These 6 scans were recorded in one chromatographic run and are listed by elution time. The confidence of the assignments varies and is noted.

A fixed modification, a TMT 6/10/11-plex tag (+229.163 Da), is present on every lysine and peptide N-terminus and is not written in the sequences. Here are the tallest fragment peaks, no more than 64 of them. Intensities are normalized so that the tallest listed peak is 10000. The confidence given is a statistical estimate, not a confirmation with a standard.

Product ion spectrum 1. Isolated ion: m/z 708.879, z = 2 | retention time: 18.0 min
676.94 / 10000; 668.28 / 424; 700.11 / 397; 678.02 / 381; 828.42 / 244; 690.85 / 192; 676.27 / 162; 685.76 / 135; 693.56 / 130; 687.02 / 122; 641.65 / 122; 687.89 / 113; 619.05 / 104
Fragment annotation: precursor-H2O 2+ = 700.11, b5 = 828.42
Peptide candidates:
#1 ENNQIGPM(ox)LR [0.60]
#2 none of these [0.40]

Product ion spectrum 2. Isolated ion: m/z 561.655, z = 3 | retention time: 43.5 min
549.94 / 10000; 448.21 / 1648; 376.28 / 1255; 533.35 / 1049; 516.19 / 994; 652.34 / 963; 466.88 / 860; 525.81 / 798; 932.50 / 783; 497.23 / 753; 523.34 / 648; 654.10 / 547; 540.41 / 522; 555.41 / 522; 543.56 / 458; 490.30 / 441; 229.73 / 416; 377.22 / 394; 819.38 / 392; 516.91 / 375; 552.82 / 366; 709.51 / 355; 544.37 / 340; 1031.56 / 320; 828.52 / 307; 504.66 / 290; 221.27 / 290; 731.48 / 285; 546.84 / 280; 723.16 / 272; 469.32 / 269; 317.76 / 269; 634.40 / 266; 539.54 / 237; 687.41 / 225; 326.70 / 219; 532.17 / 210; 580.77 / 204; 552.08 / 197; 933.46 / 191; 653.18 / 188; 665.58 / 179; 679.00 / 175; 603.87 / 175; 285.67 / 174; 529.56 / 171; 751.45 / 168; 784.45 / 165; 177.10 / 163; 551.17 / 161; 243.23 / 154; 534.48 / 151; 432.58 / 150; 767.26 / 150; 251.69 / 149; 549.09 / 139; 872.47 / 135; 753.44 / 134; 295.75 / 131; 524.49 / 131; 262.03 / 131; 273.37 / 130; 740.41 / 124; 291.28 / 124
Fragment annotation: y3 2+ = 326.70, y1 = 376.28, y1 isotope = 377.22, b6 2+ = 466.88, y6 2+ = 497.23, b7 2+ = 516.19, y2 = 523.34, y2 isotope = 524.49, a3 = 533.35, y7-H2O 2+ = 552.82, b8 2+ = 580.77, y3-H2O = 634.40, y3 = 652.34, y3 isotope = 653.18, b5 = 819.38, b6 = 932.50, b6 isotope = 933.46, b7 = 1031.56
Peptide candidates:
#1 AIFEELVEM(ox)K [0.98]

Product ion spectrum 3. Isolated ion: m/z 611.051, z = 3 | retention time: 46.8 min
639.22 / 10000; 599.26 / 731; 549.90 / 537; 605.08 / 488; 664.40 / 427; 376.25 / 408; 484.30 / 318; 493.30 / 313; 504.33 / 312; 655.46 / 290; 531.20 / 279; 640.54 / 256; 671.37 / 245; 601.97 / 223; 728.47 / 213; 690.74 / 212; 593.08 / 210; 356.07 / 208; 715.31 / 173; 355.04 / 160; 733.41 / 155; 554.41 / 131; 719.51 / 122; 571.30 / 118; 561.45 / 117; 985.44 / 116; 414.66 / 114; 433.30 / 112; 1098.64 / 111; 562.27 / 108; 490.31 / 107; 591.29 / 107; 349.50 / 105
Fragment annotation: y1 = 376.25, b7-H2O 2+ = 484.30, b7 2+ = 493.30, y2 = 504.33, y7 2+ = 531.20, b8 2+ = 549.90, b10-H2O 2+ = 655.46, b10 2+ = 664.40, b11 2+ = 728.47, b8 = 1098.64
Peptide candidates:
#1 VSLLETLLQTQK [0.90]

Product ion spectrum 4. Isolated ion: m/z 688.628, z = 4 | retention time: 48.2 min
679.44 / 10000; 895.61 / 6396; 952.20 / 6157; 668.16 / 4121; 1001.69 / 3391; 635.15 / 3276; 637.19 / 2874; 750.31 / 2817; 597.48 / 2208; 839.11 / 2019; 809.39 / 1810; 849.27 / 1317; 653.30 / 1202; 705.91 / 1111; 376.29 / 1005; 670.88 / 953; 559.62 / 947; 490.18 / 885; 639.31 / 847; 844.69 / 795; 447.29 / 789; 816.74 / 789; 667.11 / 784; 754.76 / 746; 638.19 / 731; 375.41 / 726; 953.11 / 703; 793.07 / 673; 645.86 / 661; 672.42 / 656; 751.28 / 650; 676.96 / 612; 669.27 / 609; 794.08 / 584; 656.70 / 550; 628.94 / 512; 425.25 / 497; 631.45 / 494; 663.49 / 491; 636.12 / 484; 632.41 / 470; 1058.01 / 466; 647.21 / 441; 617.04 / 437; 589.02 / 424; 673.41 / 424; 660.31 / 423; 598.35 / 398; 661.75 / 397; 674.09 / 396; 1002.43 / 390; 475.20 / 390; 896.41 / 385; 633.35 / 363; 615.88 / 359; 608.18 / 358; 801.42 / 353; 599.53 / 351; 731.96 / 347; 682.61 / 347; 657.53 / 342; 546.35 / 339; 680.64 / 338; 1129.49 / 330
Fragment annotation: y4 = 490.18, y5 = 637.19, y5 isotope = 638.19, y6 = 750.31, y6 isotope = 751.28, b5 = 801.42, b12 2+ = 839.11, y7 = 849.27, b13 2+ = 895.61, b14 2+ = 952.20, b15 2+ = 1001.69
Peptide candidates:
#1 VTEELLTDNRYLLLVLM(ox)DAER [0.99]

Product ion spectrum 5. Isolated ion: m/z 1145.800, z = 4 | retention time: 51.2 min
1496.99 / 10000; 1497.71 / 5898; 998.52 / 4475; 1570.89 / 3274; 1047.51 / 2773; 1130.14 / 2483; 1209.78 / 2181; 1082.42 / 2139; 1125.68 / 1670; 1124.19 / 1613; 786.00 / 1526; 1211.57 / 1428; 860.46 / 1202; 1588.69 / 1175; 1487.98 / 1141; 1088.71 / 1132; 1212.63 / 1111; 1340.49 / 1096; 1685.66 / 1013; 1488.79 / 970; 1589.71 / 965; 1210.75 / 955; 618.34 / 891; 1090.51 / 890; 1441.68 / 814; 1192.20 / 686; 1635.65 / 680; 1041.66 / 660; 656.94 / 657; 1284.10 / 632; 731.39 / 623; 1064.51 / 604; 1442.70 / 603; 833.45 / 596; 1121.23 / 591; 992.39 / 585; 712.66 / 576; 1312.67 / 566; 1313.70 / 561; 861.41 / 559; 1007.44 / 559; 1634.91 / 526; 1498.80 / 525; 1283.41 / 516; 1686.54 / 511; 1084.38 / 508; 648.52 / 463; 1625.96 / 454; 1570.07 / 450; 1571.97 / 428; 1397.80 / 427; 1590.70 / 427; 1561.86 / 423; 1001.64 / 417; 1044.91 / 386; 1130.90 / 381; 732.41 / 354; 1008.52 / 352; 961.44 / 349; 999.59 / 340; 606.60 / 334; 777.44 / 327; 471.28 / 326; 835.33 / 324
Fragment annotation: b2 = 471.28, b3 = 618.34, b4 = 731.39, b4 isotope = 732.41, y7 = 833.45, b5 = 860.46, b5 isotope = 861.41, y8 = 961.44, y25 3+ = 998.52, y16 2+ = 1001.64, b6 = 1007.44, b6 isotope = 1008.52, b7-NH3 = 1047.51, b7 = 1064.51, y18 2+ = 1088.71, y9-H2O or y27 3+ = 1090.51, y28 3+ = 1124.19, y20 2+ = 1209.78, b8 = 1211.57, b8 isotope = 1212.63, b9 = 1312.67, b9 isotope = 1313.70, y22 2+ = 1340.49, y23 2+ = 1397.80, b10 = 1441.68, b10 isotope = 1442.70, y25 2+ = 1496.99, b11 = 1588.69, b11 isotope = 1589.71, y27 2+ = 1634.91, b25-H2O 2+ = 1635.65, b12 or y28 2+ = 1685.66
Peptide candidates:
#1 QIFLEM(ox)GFTEM(ox)PTDNFIESSFWNFDALFQPQQHPAR [0.99]

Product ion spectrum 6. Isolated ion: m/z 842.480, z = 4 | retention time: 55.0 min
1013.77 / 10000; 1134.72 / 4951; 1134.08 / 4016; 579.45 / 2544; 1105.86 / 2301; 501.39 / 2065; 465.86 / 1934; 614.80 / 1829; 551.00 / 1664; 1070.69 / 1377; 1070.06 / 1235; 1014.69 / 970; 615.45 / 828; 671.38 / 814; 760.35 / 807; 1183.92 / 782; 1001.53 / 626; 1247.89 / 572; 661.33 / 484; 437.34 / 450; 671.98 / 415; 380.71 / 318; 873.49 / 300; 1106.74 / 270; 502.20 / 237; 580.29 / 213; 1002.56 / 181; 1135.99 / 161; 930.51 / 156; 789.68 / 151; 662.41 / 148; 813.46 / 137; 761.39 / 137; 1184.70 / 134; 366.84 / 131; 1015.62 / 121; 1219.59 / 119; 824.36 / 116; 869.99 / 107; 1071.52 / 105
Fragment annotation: b5 2+ = 380.71, b6 2+ = 437.34, b7 2+ = 465.86, b8 2+ = 501.39, b9 2+ = 551.00, b10 2+ = 579.45, b11 2+ = 614.80, b4 = 661.33, b4 isotope = 662.41, b12 2+ = 671.38, b5 = 760.35, b5 isotope = 761.39, b6 = 873.49, b7 = 930.51, b8 = 1001.53, b8 isotope = 1002.56, y16 2+ = 1013.77, y17 2+ = 1070.06, y18 2+ = 1105.86, y19 2+ = 1134.08, y20 2+ = 1183.92, y22 2+ = 1247.89
Peptide candidates:
#1 M(ox)VGQVLGAVGALPEIFTELEISYFLLRR [0.90]

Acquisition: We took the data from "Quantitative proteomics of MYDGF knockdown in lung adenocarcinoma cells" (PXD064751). organism=Homo sapiens. Protein in TEABC, TCEP reduction, MMTS alkylation, trypsin digestion, TMT 6-plex labelling and pooling; SCX fractionation then nano reversed-phase C18 LC-MS/MS on an Orbitrap Fusion Lumos. The protease used was trypsin. Instrument: Orbitrap Fusion Lumos (fragmentation by CID). Fragment m/z values are accurate only to about 0.5.